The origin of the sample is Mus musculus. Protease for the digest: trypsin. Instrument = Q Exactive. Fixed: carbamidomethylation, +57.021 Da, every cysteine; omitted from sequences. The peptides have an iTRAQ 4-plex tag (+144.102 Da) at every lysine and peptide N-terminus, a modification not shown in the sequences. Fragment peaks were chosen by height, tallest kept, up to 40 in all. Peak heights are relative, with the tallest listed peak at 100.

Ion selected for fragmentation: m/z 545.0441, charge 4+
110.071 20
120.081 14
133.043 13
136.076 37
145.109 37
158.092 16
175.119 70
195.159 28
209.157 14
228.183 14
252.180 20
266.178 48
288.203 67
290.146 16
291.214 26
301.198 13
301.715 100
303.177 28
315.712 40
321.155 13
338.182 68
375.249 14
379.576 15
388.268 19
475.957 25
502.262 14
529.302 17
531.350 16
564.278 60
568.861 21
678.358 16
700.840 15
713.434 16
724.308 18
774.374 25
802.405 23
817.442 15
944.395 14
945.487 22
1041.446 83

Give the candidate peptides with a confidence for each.
KNVFSKPGYCPEYR
Estimated confidence: 0.99
Alternative assignments: none in contention

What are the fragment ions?
120.081  imm F
133.043  imm C(cam)
136.076  imm Y
145.109  intact tag
158.092  y1-NH3
175.119  y1
209.157  b1²⁺
266.178  b2²⁺
315.712  b3²⁺
321.155  y2-NH3
338.182  y2
379.576  b6³⁺
531.350  b2
564.278  y4
568.861  b6²⁺
700.840  y10²⁺
724.308  y5
774.374  y11²⁺
944.395  y7
1041.446  y8